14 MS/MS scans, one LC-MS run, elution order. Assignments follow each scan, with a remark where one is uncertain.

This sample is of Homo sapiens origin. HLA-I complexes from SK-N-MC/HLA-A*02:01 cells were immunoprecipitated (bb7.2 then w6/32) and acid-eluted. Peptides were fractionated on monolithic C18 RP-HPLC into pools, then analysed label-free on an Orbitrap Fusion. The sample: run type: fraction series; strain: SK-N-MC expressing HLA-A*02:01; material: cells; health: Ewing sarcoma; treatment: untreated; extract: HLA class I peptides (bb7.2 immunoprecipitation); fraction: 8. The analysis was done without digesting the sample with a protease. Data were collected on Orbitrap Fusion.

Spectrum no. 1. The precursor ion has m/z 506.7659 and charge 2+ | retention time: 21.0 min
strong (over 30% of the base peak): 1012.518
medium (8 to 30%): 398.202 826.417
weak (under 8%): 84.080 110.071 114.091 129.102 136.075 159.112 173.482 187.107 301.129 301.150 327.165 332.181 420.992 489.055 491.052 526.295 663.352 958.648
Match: SVYHKPPNA, 0.98
Mass error: +3.4 ppm
Protein's organism: Homo sapiens
Marked peaks: 84.08: imm(K-17); 110.07: imm(H); 136.08: imm(Y); 159.11: a2; 187.11: b2; 301.15: y3; 332.18: y6^2+; 398.20: y4; 526.30: y5; 663.35: y6; 826.42: y7; 1012.52: precursor

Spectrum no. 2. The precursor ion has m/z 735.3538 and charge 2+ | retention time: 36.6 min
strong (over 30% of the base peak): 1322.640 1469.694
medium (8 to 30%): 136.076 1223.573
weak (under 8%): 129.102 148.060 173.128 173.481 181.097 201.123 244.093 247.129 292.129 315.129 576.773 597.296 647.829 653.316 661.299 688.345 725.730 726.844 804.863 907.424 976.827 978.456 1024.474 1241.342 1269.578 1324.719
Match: SLYQAM(ox)AKDQAVE, 0.98
Mass error: +4.3 ppm
Protein's organism: Homo sapiens
Marked peaks: 136.08: imm(Y); 148.06: y1; 173.13: a2; 201.12: b2; 244.09: internal-DQ; 247.13: y2; 292.13: internal-YQ; 315.13: internal-DQA; 576.77: b10^2+; 653.32: b12-17^2+; 726.84: precursor-17^2+; 907.42: y8; 978.46: y9; 1024.47: b9; 1223.57: b11; 1269.58: y11; 1322.64: b12; 1469.69: precursor

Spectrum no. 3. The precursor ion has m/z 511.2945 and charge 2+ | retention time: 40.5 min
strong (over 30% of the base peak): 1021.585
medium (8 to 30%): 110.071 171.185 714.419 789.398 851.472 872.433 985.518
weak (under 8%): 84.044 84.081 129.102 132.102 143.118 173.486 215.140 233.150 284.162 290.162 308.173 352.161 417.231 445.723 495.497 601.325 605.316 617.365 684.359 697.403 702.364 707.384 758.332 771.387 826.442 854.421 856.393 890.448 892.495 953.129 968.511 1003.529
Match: AVHPDRITI, 0.95
Mass error: +2.8 ppm
Protein's organism: Homo sapiens
Marked peaks: 110.07: imm(H); 132.10: y1; 143.12: a2; 215.14: y2-18; 233.15: y2; 290.16: b3-18; 308.17: b3; 417.23: y7-18^2+; 617.37: y5; 714.42: y6; 851.47: y7; 1021.59: precursor

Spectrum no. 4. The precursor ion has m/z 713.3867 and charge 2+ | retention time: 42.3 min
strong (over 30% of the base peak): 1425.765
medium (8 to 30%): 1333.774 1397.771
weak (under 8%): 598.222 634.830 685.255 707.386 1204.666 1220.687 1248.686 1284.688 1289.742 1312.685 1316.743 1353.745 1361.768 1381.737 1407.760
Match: no peptide assigned

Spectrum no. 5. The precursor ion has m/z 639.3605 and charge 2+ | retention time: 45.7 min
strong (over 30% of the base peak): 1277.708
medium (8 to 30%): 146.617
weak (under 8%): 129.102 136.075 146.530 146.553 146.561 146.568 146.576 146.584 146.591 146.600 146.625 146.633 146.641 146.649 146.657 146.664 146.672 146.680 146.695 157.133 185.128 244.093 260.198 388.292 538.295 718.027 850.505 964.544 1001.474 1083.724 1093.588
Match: ALENEGYIKKL, 0.90
Mass error: +2.9 ppm
Marked peaks: 136.08: imm(Y); 157.13: a2; 185.13: b2; 260.20: y2; 388.29: y3; 538.30: y9-18^2+; 850.51: y7; 964.54: y8; 1093.59: y9; 1277.71: precursor

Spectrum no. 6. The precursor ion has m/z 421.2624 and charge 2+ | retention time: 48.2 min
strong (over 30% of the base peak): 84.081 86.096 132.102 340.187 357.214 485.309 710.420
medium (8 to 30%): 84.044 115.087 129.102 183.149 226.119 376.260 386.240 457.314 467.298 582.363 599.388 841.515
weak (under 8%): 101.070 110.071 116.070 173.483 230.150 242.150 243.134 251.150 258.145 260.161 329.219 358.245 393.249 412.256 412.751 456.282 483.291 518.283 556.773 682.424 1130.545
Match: KTGVVPQL, 0.95
Mass error: +4.0 ppm
Protein's organism: Homo sapiens
Marked peaks: 84.04: imm(Q-17); 84.08: imm(K-17); 86.10: imm(L/I); 101.07: imm(Q); 132.10: y1; 226.12: internal-PQ; 230.15: b2; 242.15: y2-18; 243.13: y2-17; 258.15: internal-TGV; 260.16: y2; 340.19: y3-17; 357.21: y3; 358.25: a4; 386.24: b4; 412.26: precursor-18^2+; 412.75: precursor-17^2+; 456.28: y4; 457.31: a5; 467.30: b5-18; 485.31: b5; 582.36: b6; 682.42: a7; 710.42: b7; 841.52: precursor

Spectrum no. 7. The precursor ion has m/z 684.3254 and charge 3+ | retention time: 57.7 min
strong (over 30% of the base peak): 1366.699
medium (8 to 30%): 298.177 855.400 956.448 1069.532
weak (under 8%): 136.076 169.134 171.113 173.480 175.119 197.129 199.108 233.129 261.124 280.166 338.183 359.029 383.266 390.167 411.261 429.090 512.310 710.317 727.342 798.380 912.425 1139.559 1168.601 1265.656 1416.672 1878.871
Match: unassigned

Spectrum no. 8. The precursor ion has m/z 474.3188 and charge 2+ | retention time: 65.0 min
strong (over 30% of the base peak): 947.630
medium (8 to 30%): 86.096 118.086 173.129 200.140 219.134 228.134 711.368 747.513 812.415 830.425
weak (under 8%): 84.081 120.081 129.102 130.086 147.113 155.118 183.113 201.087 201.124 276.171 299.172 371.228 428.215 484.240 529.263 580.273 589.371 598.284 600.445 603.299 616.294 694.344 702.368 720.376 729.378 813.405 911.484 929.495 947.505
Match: SLFKLIVK, 0.85
Mass error: +1.6 ppm
Protein's organism: Homo sapiens
Marked peaks: 84.08: imm(K-17); 86.10: imm(L/I); 120.08: imm(F); 129.10: y1-18; 130.09: y1-17; 147.11: y1; 173.13: a2; 183.11: b2-18; 201.12: b2; 589.37: b5; 600.45: y5; 747.51: y6; 947.63: precursor
Probable co-eluting peptide: NIAETSITV [z=2] - 118.09: y1; 219.13: y2; 228.13: b2; 299.17: b3; 428.22: b4; 529.26: b5; 616.29: b6; 720.38: y7; 729.38: b7; 830.43: b8

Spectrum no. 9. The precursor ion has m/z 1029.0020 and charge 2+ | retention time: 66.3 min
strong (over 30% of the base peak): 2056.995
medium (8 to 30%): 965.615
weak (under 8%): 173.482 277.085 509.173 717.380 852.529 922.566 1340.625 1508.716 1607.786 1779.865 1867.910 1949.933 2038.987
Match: TM(ox)MEVFLQEKSPAVATSTA, 0.45 / TMM(ox)EVFLQEKSPAVATSTA, 0.45
The peaks do not settle the modification site.
Protein's organism: Homo sapiens
Marked peaks, assuming the first: 509.17: b4; 717.38: y8; 1340.63: b11; 1508.72: b13; 1607.79: b14; 1779.87: b16; 1949.93: b18-18; 2057.00: precursor

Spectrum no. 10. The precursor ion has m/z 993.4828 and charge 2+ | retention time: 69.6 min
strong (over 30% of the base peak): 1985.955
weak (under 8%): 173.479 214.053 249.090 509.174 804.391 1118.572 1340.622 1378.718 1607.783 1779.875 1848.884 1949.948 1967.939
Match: TM(ox)MEVFLQEKSPAVATST, 0.85 / TMM(ox)EVFLQEKSPAVATST, 0.05
The peaks do not settle the modification site.
Mass error: +1.2 ppm
Protein's organism: Homo sapiens
Marked peaks, assuming the first: 249.09: b2; 509.17: b4; 804.39: b14^2+; 1118.57: y11; 1340.62: b11; 1378.72: y13; 1607.78: b14; 1779.88: b16; 1848.88: b17-18; 1985.96: precursor

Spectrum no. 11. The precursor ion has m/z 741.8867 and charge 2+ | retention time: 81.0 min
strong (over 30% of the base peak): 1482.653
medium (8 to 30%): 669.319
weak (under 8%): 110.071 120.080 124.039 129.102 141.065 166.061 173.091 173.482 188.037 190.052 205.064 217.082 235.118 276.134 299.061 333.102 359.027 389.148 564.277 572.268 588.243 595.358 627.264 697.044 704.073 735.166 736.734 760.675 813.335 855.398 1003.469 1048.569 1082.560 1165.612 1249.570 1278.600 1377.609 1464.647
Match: unassigned
Some peaks fit a peptide that may have been co-isolated: GM(ox)FQFWPHSIES [z=2] - 205.06: b2; 572.27: y5; 627.26: b5; 669.32: y6; 813.34: b6; 855.40: y7

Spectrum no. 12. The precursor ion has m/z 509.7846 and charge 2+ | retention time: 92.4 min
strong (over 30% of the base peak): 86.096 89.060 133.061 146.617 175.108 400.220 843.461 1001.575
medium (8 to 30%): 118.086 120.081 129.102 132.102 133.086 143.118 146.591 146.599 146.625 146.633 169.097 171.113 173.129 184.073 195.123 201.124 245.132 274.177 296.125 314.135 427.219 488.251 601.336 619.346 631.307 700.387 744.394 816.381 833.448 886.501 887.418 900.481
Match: SLASFIPAVN, 0.65
Marked peaks: 86.10: imm(L/I); 120.08: imm(F); 133.06: y1; 173.13: a2; 201.12: b2; 400.22: y4; 488.25: b5-18; 601.34: b6-18; 619.35: b6; 886.50: b9

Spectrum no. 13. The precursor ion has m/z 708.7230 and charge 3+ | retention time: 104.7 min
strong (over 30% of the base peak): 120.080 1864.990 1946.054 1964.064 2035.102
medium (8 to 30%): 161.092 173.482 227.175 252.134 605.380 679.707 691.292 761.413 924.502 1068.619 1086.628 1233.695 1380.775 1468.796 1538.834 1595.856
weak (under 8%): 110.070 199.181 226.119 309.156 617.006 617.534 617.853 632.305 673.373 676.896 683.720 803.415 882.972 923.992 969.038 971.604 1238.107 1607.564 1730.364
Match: LLLGAHPSPLSFFSAGPATVAA, 0.90
Mass error: +2.7 ppm
Protein's organism: Homo sapiens
Marked peaks: 110.07: imm(H); 120.08: imm(F); 161.09: y2; 199.18: a2; 226.12: internal-AGP; 227.18: b2; 605.38: b6; 923.99: b19-18^2+; 1068.62: b11-18; 1086.63: b11; 1233.70: b12; 1380.78: b13; 1538.83: b15; 1595.86: b16; 1864.99: b19; 1946.05: b20-18; 1964.06: b20; 2035.10: b21

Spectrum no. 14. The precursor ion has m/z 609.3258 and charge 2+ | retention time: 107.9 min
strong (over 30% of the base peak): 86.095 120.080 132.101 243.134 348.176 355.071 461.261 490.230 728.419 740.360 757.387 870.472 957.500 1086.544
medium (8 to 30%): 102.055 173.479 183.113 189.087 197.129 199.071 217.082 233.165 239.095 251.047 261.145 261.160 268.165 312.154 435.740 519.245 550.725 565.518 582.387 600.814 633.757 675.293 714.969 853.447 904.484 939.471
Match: FLDNPGILSEL, 0.95
Mass error: +2.5 ppm
Protein's organism: Homo sapiens
Marked peaks: 86.10: imm(L/I); 102.06: imm(E); 120.08: imm(F); 132.10: y1; 189.09: internal-SE-28; 199.07: internal-SE-18; 217.08: internal-SE; 233.17: a2; 243.13: y2-18; 261.15: y2; 261.16: b2; 268.17: internal-PGI; 348.18: y3; 461.26: y4; 490.23: b4; 600.81: precursor-17^2+; 728.42: y7; 740.36: b7-17; 757.39: b7; 853.45: b8-17; 870.47: b8; 939.47: y9-18; 957.50: b9; 1086.54: b10